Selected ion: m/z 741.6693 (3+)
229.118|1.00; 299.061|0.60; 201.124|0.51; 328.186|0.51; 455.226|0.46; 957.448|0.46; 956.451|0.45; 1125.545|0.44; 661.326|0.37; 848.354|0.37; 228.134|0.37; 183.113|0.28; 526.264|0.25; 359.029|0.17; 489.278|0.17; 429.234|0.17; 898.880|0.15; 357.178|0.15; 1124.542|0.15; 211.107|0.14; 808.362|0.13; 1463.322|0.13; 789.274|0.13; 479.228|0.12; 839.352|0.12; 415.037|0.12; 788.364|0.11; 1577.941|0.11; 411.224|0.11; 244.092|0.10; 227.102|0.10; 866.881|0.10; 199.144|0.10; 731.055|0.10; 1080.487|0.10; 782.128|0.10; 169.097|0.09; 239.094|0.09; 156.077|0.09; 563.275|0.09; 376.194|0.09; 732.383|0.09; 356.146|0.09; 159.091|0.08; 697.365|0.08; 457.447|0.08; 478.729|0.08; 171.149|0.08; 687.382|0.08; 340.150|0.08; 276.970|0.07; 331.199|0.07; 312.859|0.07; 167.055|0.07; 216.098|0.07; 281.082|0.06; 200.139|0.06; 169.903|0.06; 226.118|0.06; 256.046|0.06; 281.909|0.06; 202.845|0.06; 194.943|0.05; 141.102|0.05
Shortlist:
#1 VEVVTPEENM[Oxidation]GDVM[Oxidation]GDLNSR	very likely, 90%
PTMs: oxidation on M10 and oxidation on M14
Elemental formula: C89H147N25O37S2
Share of listed intensity explained: 36%
Backbone bonds with an ion: 8 of 19
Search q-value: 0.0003
Taxon: Candidatus Thiodictyon
Neutral mass: 2221.986 Da
Order taken from the database: V1-E2, P6-V13, G15-D16, N18-R20
Labelled peaks: 201.124 = a2 | 211.107 = b2-H2O | 229.118 = b2 | 328.186 = b3 | 356.146 = internal-PEE | 376.194 = y3 | 429.234 = internal-EVVT | 489.278 = y4 | 661.326 = y6 | 808.362 = y7 | 839.352 = y15-H2O++ | 848.354 = y15++ | 866.881 = y16-CH4SO++ | 898.880 = y16++

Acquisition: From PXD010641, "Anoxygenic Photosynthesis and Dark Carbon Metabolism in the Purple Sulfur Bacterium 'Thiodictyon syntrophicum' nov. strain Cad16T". The sample derives from Candidatus Thiodictyon syntrophicum str. Cad16. The sample: strain: Cad16T; genome: GCA_002813775.1; material: cells from in situ dialysis bag culture; medium: autotrophic Pfennig's medium II; setting: Lake Cadagno chemocline, in situ. The protein sample was treated with trypsin for digestion. Acquired on Q Exactive with HCD.